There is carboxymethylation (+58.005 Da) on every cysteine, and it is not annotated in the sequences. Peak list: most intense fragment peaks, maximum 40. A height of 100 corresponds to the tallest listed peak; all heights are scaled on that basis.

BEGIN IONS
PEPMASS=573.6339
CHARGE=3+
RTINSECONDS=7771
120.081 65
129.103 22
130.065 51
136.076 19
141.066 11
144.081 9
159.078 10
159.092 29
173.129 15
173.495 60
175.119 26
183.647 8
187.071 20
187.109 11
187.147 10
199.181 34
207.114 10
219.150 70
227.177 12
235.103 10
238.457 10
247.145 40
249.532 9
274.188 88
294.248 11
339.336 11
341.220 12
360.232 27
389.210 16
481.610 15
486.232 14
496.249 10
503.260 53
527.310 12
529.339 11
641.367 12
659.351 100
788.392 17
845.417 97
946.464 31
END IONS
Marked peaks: 175.119 y1 +R, 274.188 y2 +V, 503.260 y4 +ND, 659.351 y6 +GV, 788.392 y7 +E, 845.417 y8 +G, 946.464 y9 +T, 247.145 b2 +FV, 360.232 b3 +L, 486.232 y4-NH3, 219.150 a2, 141.066 TG-H2O internal, 159.078 TG internal, 187.071 GE internal, 199.181 LI-CO internal, 227.177 LI internal, 341.220 LIN internal, 120.081 imm F, 159.092 imm W
Rank 1: FVLINWTGEGVNDVR
Reliability: confident
PTMs: none
Theoretical neutral mass: 1717.8788 Da
Precursor error: +0.6 ppm
Intensity explained: 69%
Cleavages seen: 9 of 14
Measured neutral mass: 1717.880 Da
Residues whose order the peaks leave open: F1-V2, I4-W6, G10-V11, N12-D13

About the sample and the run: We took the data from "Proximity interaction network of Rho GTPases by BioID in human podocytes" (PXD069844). The sample derives from Homo sapiens. Recorded for this sample: material: immortalized podocytes, streptavidin pulldown; treatment: BioID bait Rac1; genotype: wild type. The enzyme used for digestion was trypsin. Run on Orbitrap Fusion.